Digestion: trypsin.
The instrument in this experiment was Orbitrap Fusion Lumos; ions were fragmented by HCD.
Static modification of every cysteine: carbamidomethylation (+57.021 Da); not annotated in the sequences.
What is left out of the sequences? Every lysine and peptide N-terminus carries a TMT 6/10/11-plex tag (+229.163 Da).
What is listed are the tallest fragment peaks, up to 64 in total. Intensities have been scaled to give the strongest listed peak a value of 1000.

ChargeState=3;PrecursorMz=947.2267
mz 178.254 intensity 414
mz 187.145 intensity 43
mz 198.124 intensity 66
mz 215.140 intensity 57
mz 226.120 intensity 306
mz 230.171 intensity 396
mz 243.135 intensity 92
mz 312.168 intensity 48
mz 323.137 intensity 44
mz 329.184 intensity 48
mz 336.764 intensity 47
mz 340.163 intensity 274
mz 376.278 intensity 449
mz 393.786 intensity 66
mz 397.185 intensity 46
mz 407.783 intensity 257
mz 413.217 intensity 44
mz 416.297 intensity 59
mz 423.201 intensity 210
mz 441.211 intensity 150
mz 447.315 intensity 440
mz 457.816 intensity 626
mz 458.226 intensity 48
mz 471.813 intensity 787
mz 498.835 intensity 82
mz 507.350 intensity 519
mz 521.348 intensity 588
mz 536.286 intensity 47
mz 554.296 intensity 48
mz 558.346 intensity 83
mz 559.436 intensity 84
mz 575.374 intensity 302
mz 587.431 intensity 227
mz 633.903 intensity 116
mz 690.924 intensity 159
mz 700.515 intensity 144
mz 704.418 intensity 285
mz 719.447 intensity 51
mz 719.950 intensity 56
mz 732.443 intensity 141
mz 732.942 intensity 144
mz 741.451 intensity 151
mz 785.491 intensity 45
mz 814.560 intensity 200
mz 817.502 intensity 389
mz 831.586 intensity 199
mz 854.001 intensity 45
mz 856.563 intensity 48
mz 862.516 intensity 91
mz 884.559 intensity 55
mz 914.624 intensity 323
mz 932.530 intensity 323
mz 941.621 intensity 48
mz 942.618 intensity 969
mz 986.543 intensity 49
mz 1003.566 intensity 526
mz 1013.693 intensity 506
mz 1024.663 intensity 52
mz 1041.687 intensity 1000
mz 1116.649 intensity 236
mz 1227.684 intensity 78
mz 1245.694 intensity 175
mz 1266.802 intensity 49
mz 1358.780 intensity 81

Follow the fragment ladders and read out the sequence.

Neutral mass 2838.658 Da (precursor m/z 947.2267, 3+).

Reading the y ions from the C-terminus, with water plus a proton (19.018) as the start:
y1 376.278: +357.260 = K(+229.16)
y2 447.315: +71.037 = A
y3 575.374: +128.059 = Q
y4 704.418: +129.044 = E
y5 817.502: +113.084 = L/I
y6 932.530: +115.028 = D
y7 1003.566: +71.036 = A
y8 1116.649: +113.083 = L/I
y9 1245.694: +129.045 = E
y10 1358.780: +113.086 = L/I
The gap from the last y ion to the whole peptide (MH+) is 1480.89, which corresponds to residues left unassigned

With a proton (1.007) as the starting point, the b ladder from the N-terminus reads:
b1 587.431: +586.424 = K(+229.16) with the terminal +229.16
b2 700.515: +113.084 = L/I
b3 814.560: +114.045 = N
b4 942.618: +128.058 = Q
b5 1041.687: +99.069 = V
b7 1266.802: +225.115 = a gap that fits P + Q (order open)

Between the cleavages of b 1266.802 and y 1358.780, by the precursor mass: 215.09 = a gap that fits N + T, or Q + S (order open)

From these steps alone: KLNQV<gap 225.115><gap 215.09>LELADLEQAK. Read L as L or I.

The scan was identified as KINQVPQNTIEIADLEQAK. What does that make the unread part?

Gap 225.115 -> PQ (225.111)
Gap 215.09 -> NT (215.091)
Whole peptide: calculated 2838.642 Da, measured 2838.658.

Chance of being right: 99%
Peak assignments: 187.15 -> internal-TI-CO; 198.12 -> internal-PQ-CO; 215.14 -> internal-TI; 226.12 -> internal-PQ; 230.17 -> intact tag; 243.14 -> internal-IE; 329.18 -> internal-NTI; 340.16 -> internal-PQN; 376.28 -> y1; 407.78 -> b3++; 441.21 -> internal-PQNT; 447.32 -> y2; 458.23 -> internal-NTIE; 471.81 -> b4++; 521.35 -> b5++; 554.30 -> internal-PQNTI; 558.35 -> y3-NH3; 559.44 -> a1; 575.37 -> y3; 587.43 -> b1; 633.90 -> b7++; 690.92 -> b8++; 700.52 -> b2; 704.42 -> y4; 732.44 -> b9-H2O++; 732.94 -> b9-NH3++; 741.45 -> b9++; 814.56 -> b3; 817.50 -> y5; 854.00 -> b11-NH3++; 862.52 -> b11++; 914.62 -> a4; 932.53 -> y6; 942.62 -> b4; 986.54 -> y7-NH3; 1003.57 -> y7; 1013.69 -> a5; 1024.66 -> b5-NH3; 1041.69 -> b5; 1116.65 -> y8; 1227.68 -> y9-H2O; 1245.69 -> y9; 1266.80 -> b7; 1358.78 -> y10